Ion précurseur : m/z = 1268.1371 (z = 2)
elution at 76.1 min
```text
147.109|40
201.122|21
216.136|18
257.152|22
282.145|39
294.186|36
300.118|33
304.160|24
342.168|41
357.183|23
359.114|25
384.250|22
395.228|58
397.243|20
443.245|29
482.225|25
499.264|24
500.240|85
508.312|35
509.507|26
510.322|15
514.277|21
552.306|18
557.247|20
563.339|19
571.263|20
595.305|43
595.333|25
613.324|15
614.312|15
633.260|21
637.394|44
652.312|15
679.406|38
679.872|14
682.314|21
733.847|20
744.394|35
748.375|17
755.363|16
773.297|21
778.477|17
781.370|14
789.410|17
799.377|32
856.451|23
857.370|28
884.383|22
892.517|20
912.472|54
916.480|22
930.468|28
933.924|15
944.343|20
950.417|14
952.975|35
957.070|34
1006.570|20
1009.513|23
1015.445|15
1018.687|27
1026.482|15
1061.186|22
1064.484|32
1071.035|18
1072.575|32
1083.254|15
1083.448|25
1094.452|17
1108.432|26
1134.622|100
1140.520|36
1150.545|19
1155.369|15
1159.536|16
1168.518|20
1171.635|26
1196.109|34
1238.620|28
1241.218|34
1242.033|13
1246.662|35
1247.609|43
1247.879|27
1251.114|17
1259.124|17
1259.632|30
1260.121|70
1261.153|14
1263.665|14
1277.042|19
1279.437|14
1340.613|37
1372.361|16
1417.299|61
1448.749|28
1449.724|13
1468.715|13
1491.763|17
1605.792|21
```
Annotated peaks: 395.228 y3 +TFK; 508.312 y4 +L; 679.406 y5 +K[+43.0058]; 778.477 y6 +V; 892.517 y7 +N; 1006.570 y8 +N; 1134.622 y10 +GA; 1491.763 y13 +NDQ; 1605.792 y14 +N; 952.975 y17^2 +GEL; 1009.513 y18^2 +L; 201.122 b2 +TV; 930.468 b9; 1071.035 b20^2; 500.240 b5-18; 613.324 b6-18; 799.377 b8-18; 912.472 b9-18; 1259.124 precursor-18^2; 1259.632 precursor-17^2; 499.264 int(NNVK[+43.0058])
Proposed sequence: TVESTLGELNNDQGANNVK[+43.0058]LTFK [90%]
Elemental formula: C107H175N31O40
Monoisotopic mass: 2534.2613 Da
Error: -0.6 ppm
Matched intensity: 27%
Cleavages seen: 12 of 22
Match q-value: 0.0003
Taxon: Haloferax mediterranei

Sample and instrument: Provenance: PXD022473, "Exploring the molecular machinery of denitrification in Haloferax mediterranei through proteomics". Species sampled: Haloferax mediterranei ATCC 33500. Conditions of this sample: strain: R-4 (ATCC 33500); material: membrane fraction (detergent micelles); genotype: wild type; treatment: anaerobic with 50 mM nitrate (denitrifying); time: 6 days anaerobic incubation; medium: 20% salt water with 0.5% yeast extract; extract: Triton X-100 solubilised membrane proteins; method: reversed-phase peptide LC, positive ESI QTOF, Auto MS/MS. Peptides were generated by digestion with trypsin. Peptides were fragmented with CID.